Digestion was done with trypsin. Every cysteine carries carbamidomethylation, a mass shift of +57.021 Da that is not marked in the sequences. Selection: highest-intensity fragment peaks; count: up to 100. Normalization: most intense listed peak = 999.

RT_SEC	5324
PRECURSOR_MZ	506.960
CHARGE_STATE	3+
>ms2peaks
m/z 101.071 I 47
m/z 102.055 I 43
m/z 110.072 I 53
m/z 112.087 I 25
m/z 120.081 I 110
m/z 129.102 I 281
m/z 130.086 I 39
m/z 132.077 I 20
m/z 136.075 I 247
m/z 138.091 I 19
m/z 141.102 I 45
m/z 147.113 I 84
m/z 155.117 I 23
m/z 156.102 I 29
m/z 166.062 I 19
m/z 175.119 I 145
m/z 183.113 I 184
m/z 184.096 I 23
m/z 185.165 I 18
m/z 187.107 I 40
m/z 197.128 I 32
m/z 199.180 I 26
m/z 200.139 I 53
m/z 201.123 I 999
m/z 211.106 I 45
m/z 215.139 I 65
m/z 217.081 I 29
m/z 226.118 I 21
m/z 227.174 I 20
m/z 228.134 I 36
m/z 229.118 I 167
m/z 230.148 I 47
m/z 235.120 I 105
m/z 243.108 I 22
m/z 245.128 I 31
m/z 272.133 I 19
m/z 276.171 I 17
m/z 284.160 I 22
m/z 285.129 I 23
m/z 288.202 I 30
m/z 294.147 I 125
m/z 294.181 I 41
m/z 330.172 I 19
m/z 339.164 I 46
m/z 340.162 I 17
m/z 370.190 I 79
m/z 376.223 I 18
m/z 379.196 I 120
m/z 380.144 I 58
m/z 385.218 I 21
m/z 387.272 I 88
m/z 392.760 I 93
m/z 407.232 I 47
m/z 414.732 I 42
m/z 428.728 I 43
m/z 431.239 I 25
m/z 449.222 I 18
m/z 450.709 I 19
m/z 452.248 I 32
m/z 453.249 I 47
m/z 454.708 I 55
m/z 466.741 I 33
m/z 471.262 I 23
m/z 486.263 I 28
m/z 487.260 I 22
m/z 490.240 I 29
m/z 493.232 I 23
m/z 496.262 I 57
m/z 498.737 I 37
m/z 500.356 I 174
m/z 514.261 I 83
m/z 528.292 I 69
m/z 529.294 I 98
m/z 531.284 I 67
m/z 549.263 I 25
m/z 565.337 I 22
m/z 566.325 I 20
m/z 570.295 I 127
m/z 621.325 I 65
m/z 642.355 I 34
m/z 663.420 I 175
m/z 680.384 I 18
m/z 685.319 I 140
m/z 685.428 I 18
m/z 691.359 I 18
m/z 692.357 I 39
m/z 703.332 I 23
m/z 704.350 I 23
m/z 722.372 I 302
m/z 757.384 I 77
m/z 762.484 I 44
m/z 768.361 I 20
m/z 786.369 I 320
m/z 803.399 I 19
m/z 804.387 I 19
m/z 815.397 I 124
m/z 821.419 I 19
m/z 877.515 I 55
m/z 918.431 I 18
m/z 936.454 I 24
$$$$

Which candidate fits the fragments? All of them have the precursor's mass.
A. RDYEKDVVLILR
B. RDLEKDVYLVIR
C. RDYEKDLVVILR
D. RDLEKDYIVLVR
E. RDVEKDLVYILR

B, sequence RDLEKDVYLVIR. Count of matched b and y ions: 3 for A, 14 for B, 4 for C, 10 for D and 5 for E.

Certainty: 99%
Annotation:
* 102.055 = Imm-E
* 112.087 = Imm-R-17
* 136.075 = Imm-Y
* 175.119 = y1
* 272.133 = b2
* 288.202 = y2
* 370.190 = b6-18^2
* 376.223 = int VYL
* 379.196 = b6^2
* 385.218 = b3
* 387.272 = y3
* 428.728 = b7^2
* 486.263 = a4
* 500.356 = y4
* 514.261 = b4
* 642.355 = b5
* 663.420 = y5
* 757.384 = b6
* 762.484 = y6
* 877.515 = y7